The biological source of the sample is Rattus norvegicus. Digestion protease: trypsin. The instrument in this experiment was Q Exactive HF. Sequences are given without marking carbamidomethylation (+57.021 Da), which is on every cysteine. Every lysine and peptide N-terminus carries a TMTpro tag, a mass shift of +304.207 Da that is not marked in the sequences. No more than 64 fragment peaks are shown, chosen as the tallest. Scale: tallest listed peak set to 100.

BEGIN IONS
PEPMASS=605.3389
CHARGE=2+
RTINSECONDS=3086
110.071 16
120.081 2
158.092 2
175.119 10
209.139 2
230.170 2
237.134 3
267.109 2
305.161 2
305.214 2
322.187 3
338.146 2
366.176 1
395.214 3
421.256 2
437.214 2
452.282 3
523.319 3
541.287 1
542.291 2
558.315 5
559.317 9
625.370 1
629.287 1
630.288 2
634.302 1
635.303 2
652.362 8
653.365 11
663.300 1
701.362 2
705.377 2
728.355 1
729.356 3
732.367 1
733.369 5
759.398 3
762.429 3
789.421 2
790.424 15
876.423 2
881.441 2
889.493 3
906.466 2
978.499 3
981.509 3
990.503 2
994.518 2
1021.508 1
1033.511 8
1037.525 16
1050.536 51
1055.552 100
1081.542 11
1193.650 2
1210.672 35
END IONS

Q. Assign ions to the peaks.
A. 175.119 (y1 +R) | 322.187 (y2 +F) | 421.256 (y3 +V) | 558.315 (y4 +H) | 452.282 (b1 +F) | 523.319 (b2 +A) | 652.362 (b3 +E) | 789.421 (b4 +H) | 395.214 (b4^2) | 158.092 (y1-17) | 305.161 (y2-17) | 541.287 (y4-17) | 110.071 (imm H) | 120.081 (imm F) | 305.214 (whole tag)

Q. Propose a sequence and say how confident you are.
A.
* FAEHVFR 0.99

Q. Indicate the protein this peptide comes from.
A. Neuron-specific calcium-binding protein hippocalcin (Hpca, P84076), residues 64 to 70 (other genes whose proteins hold it: 3).

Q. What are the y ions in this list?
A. y1, y2, y3 and y4.